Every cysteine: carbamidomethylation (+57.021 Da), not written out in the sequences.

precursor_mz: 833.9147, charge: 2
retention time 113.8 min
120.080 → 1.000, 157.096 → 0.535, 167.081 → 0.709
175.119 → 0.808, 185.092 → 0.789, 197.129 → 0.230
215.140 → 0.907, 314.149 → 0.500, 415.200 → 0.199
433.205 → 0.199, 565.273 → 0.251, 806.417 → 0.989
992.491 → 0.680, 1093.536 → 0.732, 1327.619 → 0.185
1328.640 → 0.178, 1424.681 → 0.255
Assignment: EIPSFTWGAIFQDR
Assignment confidence: 99%
Lower-ranked matches: none
Modifications: none
Monoisotopic mass: 1665.8151 Da
Precursor mass error: -0.2 ppm
Matched intensity: 88%
Backbone bonds with an ion: 7 of 13
From protein: Uncharacterized protein (DC432_08660, A0A2T7WJH0)
Protein positions: 188-201
Neutral mass: 1665.815 Da
Assignments: 120.080 (imm. F); 157.096 (int PS-CO); 167.081 (int PS-H2O); 175.119 (y1); 185.092 (int PS); 215.140 (a2); 433.205 (int PSFT); 565.273 (y4); 806.417 (y7); 992.491 (y8); 1093.536 (y9); 1327.619 (y11); 1424.681 (y12)

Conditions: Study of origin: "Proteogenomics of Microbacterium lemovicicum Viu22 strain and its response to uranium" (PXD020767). Sample species: Microbacterium sp. LEw-1055. Experimental condition: strain: Viu22. Proteins were cut into peptides with trypsin. Data acquired on Q Exactive HF.